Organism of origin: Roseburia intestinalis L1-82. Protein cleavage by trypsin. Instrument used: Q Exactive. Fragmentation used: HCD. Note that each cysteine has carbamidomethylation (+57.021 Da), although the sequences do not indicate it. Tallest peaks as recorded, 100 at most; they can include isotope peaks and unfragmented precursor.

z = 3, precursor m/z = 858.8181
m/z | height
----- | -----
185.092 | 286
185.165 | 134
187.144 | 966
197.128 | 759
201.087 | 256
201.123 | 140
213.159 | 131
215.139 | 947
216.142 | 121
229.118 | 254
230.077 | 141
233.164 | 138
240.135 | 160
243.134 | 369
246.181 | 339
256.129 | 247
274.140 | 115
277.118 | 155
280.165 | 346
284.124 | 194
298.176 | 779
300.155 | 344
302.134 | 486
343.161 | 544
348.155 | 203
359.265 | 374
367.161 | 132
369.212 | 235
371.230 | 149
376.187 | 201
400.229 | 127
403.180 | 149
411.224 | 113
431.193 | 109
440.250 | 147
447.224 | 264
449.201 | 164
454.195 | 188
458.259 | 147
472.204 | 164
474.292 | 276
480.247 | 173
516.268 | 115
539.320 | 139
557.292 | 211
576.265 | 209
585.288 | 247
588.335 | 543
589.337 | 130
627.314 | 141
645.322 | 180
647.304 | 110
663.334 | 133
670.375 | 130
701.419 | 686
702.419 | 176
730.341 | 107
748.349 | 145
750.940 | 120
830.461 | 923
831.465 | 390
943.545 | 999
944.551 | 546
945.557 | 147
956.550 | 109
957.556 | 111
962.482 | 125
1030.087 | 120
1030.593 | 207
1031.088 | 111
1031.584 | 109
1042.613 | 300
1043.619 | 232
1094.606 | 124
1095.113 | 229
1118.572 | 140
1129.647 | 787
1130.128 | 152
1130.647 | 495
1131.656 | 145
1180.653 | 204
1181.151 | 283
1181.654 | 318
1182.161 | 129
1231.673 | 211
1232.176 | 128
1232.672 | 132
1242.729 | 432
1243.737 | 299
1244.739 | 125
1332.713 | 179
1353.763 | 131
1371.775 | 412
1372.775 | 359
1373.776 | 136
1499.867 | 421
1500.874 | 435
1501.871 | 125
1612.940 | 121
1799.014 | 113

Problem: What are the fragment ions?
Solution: 246.181 (y2), 359.265 (y3), 474.292 (y4), 588.335 (y5), 701.419 (y6), 830.461 (y7), 943.545 (y8), 1042.613 (y9), 1129.647 (y10), 1242.729 (y11), 1371.775 (y12), 1499.867 (y13), 1612.940 (y14), 1799.014 (y16), 956.550 (y17++), 1030.087 (y18++), 1094.606 (y19++), 1130.128 (y20++), 1180.653 (y21++), 215.139 (b2), 516.268 (b5), 663.334 (b6), 962.482 (b9), 1332.713 (b12), 1353.763 (y12-H2O), 197.128 (b2-H2O), 298.176 (b3-H2O), 369.212 (b4-H2O), 645.322 (b6-H2O), 187.144 (a2), 185.165 (int(VL-CO)), 201.087 (int(AE)), 201.123 (int(LS)), 213.159 (int(VL)), 229.118 (int(ID)), 230.077 (int(ND)), 243.134 (int(EL)), 256.129 (int(TTA-H2O)), 274.140 (int(TTA)), 277.118 (int(EF)), 284.124 (int(TAE-H2O)), 300.155 (int(IDA)), 302.134 (int(TAE)), 343.161 (int(LND)), 348.155 (int(AEF)), 371.230 (int(IKE)), 376.187 (int(FID)), 403.180 (int(TTAE)), 447.224 (int(FIDA)), 449.201 (int(TAEF)), 458.259 (int(KELS)), 472.204 (int(ELND)), 216.142 (b2 13C), 589.337 (y5 13C), 702.419 (y6 13C), 831.465 (y7 13C), 944.551 (y8 13C), 945.557 (y8 13C2), 1030.593 (y18++ 13C), 1031.088 (y18++ 13C2), 1031.584 (y18++ 13C3), 1043.619 (y9 13C), 1095.113 (y19++ 13C), 1130.647 (y10 13C), 1131.656 (y10 13C2), 1181.151 (y21++ 13C), 1181.654 (y21++ 13C2), 1182.161 (y21++ 13C3), 1243.737 (y11 13C), 1244.739 (y11 13C2), 1372.775 (y12 13C), 1373.776 (y12 13C2), 1500.874 (y13 13C), 1501.871 (y13 13C2)

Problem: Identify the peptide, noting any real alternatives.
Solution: LTTAEFIDAIKELSVLELNDLVK [0.99]

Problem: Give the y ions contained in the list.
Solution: y2, y3, y4, y5, y6, y7, y8, y9, y10, y11, y12, y13, y14, y16, y17, y18, y19, y20 and y21.

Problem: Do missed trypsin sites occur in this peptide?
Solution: The chain stayed uncut after K11, which makes 1.